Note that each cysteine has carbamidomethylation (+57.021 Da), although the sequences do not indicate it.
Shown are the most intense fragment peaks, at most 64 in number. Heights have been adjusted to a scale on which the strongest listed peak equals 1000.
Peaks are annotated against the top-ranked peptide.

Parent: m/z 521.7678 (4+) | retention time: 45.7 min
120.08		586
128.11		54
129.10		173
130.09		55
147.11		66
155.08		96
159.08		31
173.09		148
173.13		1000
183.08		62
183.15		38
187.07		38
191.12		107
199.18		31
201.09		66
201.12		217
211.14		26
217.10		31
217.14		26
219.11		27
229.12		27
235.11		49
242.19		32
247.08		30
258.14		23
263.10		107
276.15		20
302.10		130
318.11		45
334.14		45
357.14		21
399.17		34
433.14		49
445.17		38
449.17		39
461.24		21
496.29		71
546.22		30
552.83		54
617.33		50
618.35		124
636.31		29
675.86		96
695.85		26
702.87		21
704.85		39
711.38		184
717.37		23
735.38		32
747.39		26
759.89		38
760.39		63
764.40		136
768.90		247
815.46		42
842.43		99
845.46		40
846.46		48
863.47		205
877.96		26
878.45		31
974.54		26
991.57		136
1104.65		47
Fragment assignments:
147.11 y1
276.15 y2
461.24 y4
617.33 y5
764.40 y6
863.47 y7
991.57 y8
496.29 y8 2+
1104.65 y9
552.83 y9 2+
618.35 y10 2+
675.86 y11 2+
711.38 y12 2+
768.90 y13 2+
842.43 y14 2+
877.96 y15 2+
201.12 b2
129.10 y1-H2O
130.09 y1-NH3
258.14 y2-H2O
845.46 y7-H2O
974.54 y8-NH3
702.87 y12-NH3 2+
759.89 y13-H2O 2+
760.39 y13-NH3 2+
173.13 a2
159.08 internal DA-CO
173.09 internal EA-CO
183.08 internal EA-H2O
187.07 internal DA
191.12 internal AF-CO
201.09 internal EA
219.11 internal AF
229.12 internal VE
235.11 internal FD-CO
242.19 internal LK
247.08 internal DM
263.10 internal FD
302.10 internal DAD
318.11 internal ADM
334.14 internal AFD
433.14 internal DADM
449.17 internal FDAD
120.08 imm(F)
Match: TVEAFDADMLKVFRNAEK [0.99]
PTMs: none; Molecular formula: C92H146N24O29S; Calculated monoisotopic mass: 2083.0408 Da; Mass error: +0.6 ppm; Intensity explained: 87%; Neutral mass: 2083.042 Da; Order not shown by the fragments: T1-V2, N15-A16

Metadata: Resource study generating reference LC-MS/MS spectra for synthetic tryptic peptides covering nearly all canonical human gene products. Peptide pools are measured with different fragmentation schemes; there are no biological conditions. Conditions of this sample: run type: standard. Which fragmentation method? HCD. Origin: chemical peptide synthesis.